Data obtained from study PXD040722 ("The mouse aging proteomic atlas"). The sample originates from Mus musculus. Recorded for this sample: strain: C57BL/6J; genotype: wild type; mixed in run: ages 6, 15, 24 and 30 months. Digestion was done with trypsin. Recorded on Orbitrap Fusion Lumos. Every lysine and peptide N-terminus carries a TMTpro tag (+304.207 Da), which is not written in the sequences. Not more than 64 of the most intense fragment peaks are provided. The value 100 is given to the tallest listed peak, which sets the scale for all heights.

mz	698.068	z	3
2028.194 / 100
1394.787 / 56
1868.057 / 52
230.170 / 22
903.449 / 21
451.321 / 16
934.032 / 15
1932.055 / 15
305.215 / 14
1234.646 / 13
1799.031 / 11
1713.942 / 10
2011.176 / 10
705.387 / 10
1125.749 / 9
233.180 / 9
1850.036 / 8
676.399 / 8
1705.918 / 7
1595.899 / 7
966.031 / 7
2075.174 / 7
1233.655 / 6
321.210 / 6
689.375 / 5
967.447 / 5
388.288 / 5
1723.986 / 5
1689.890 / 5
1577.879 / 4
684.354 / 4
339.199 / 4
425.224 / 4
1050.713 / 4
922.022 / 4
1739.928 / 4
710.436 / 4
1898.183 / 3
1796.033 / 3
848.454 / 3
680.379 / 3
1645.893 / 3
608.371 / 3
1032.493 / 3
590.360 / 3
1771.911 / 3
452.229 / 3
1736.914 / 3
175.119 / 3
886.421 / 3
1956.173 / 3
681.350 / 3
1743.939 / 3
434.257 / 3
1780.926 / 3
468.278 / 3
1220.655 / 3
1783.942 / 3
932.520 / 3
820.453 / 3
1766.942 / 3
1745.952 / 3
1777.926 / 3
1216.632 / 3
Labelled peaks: 451.32 = y1+ +K, 1125.75 = y4+ +ELK, 434.26 = b1+ +E, 590.36 = b2+ +R, 705.39 = b3+ +D, 967.45 = b5+ +M[Oxidation]D, 903.45 = b5-CH4SO+, 1032.49 = b6-CH4SO+, 1577.88 = b8-CH4SO+, 305.22 = intact tag
Sequence: ERDM[Oxidation]DELKK - 90%
Calculated mass: 2091.1816 Da | Share of listed intensity explained: 15% | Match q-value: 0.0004 | Protein: Sodium/potassium-transporting ATPase subunit alpha-1 (Atp1a1, Q8VDN2)